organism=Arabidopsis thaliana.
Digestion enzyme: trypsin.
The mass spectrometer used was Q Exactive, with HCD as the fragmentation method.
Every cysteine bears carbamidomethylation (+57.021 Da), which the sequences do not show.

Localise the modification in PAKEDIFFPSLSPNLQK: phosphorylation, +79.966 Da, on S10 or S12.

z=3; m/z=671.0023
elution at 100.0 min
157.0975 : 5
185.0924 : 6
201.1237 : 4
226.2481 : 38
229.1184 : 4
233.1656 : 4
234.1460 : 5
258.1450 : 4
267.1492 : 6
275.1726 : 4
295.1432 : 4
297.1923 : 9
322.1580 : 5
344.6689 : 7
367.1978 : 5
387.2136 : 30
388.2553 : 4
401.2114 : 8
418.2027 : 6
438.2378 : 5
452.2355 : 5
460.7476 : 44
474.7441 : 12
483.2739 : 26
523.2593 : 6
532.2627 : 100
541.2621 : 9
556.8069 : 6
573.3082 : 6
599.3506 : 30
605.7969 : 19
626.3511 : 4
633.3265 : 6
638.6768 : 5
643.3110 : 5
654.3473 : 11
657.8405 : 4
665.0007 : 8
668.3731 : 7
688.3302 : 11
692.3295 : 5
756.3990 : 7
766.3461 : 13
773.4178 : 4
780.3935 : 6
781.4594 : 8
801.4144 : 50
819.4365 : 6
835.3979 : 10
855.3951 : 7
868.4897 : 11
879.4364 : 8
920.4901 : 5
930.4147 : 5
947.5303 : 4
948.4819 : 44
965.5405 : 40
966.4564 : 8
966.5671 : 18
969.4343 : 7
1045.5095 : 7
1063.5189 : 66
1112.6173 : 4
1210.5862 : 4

The modification must be on S12, not on S10, to fit y6 at 766.3461 and y7 at 879.4364. Modification site S12, peptide PAKEDIFFPSLS[Phospho]PNLQK.

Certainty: almost certain, 99%
Peak annotations:
  157.0975 int. PS-28
  185.0924 int. PS
  201.1237 int. SL
  229.1184 int. DI
  258.1450 y2-17
  267.1492 int. FF-28
  275.1726 y2
  295.1432 int. FF
  297.1923 b3
  388.2553 y3
  401.2114 b7(2+)
  474.7441 b8(2+)
  483.2739 y9-98(2+)
  532.2627 y9(2+)
  541.2621 b5
  556.8069 y10-98(2+)
  599.3506 y5
  605.7969 y10(2+)
  626.3511 a6
  654.3473 b6
  657.8405 b12-98(2+)
  665.0007 p-18(3+)
  668.3731 y6-98
  766.3461 y6
  773.4178 a7
  781.4594 y7-98
  801.4144 b7
  868.4897 y8-98
  879.4364 y7
  920.4901 a8
  948.4819 b8
  965.5405 y9-98
  966.4564 y8
  1045.5095 y9-18
  1063.5189 y9
  1112.6173 y10-98
  1210.5862 y10